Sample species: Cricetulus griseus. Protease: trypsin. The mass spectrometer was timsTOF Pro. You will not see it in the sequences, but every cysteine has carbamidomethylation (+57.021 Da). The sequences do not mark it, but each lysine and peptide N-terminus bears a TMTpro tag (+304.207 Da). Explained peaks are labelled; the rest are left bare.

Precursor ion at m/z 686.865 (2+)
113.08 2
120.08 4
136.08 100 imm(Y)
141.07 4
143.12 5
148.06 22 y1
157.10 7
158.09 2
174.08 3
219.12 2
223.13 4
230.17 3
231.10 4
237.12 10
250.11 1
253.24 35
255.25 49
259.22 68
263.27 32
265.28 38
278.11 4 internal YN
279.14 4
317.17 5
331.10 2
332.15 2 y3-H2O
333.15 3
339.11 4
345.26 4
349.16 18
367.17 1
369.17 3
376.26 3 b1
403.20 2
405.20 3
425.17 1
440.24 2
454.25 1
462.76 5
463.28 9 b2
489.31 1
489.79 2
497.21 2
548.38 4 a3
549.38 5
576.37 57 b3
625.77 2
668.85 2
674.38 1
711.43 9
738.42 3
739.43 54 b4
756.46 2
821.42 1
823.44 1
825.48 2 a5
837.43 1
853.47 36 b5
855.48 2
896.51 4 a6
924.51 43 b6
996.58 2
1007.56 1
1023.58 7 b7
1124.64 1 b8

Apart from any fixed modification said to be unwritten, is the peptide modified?
No, nothing to report.

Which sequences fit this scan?
ASLYNAVTTE
Assignment confidence: 0.99

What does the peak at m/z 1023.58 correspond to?
The peak at m/z 1023.58 is assigned to b7, which represents the first 7 residues (ASLYNAV), charge 1+.

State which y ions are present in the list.
y1.